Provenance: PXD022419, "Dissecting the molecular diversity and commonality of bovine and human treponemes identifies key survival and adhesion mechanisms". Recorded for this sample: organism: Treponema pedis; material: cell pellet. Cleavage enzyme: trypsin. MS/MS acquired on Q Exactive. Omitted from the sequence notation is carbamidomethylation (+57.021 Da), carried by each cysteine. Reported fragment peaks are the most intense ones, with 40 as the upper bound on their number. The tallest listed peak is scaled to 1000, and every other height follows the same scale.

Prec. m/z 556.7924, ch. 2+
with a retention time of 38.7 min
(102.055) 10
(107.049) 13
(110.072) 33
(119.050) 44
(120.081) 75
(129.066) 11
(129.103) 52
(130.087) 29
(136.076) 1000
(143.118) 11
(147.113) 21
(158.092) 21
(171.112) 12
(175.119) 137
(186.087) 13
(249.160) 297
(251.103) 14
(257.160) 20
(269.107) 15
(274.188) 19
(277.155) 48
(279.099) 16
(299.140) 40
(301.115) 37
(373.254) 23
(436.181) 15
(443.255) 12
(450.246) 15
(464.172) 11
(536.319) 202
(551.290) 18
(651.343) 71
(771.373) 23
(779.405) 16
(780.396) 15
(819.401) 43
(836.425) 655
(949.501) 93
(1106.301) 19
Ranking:
  YLGQDYVVR, secure, 99%
Modifications: none
Theoretical neutral mass: 1111.5662 Da
Precursor error: +3.6 ppm
Cleavages seen: 8 of 8
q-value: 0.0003
Stretches of unproven order: none
Peak identities:
immonium Y 136.076
y(7) 836.425
a(2) 249.160
y(4) 536.319
y(1) 175.119
y(8) 949.501
y(5) 651.343
b(2) 277.155
y(7)-NH3 819.401
internal-GQD 301.115
y(3) 373.254
y(1)-NH3 158.092
y(2)-NH3 257.160
y(2) 274.188
y(6) 779.405
internal-DY 279.099
internal-DY-CO 251.103
internal-GQ 186.087
internal-LG 171.112
internal-LG-CO 143.118